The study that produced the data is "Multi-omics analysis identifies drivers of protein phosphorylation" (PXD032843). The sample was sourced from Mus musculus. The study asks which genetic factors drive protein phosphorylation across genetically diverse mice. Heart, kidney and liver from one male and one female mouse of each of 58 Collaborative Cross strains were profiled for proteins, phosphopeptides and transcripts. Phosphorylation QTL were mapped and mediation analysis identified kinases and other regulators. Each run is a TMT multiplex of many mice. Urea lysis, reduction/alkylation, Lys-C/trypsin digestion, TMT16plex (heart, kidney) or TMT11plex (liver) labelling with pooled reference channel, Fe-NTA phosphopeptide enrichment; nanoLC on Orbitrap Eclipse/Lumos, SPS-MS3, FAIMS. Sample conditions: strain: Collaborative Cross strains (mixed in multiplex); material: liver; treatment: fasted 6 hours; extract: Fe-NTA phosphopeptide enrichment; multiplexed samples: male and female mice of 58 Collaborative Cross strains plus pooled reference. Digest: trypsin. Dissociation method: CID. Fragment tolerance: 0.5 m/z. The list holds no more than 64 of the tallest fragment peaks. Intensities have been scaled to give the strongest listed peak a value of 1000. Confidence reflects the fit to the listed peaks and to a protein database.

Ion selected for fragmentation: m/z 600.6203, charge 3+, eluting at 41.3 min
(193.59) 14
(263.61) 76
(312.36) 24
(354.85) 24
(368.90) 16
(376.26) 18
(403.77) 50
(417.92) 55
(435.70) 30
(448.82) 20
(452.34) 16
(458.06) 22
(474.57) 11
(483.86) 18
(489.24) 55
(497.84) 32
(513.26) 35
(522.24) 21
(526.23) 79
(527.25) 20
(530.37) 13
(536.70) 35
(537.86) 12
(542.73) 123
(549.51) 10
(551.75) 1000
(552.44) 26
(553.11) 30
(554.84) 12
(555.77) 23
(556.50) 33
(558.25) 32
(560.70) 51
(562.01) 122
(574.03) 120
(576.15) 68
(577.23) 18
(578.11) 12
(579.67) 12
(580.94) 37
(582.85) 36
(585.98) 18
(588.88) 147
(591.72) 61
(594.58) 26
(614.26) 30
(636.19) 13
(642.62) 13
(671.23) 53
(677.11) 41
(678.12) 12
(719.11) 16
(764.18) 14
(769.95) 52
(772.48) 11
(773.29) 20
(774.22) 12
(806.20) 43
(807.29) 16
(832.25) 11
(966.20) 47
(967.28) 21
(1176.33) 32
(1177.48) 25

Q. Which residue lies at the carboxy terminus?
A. Arginine, symbol R.

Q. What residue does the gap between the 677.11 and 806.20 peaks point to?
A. Observed 129.09, residue mass 129.04, matched to glutamate (E).

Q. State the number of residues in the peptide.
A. 13 residues.

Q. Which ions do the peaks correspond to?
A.
y5: 576.15
y6 +T: 677.11
y7 +E: 806.20
y8 +C[Carbamidomethyl]: 966.20
y10 +PL: 1176.33
y10(2+): 588.88
b7(2+): 562.01
b3-98: 526.23
b3-98(2+): 263.61
b6-98(2+): 448.82
b7-98(2+): 513.26
b7-18(2+): 553.11
b11-98(2+): 671.23
b3-98+i: 527.25
y5+i: 577.23
y6+i: 678.12
y7+i: 807.29
y8+i: 967.28
y10+i: 1177.48

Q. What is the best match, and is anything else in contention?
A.
- [TMT6plex]-RAS[Phospho]PLC[Carbamidomethyl]ETSAGWR, 99%

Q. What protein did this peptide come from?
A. RNA-binding protein 15 (Rbm15, Q0VBL3), residues 18 to 30.

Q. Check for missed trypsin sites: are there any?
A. Missed cleavages: 1; C-terminal to R1.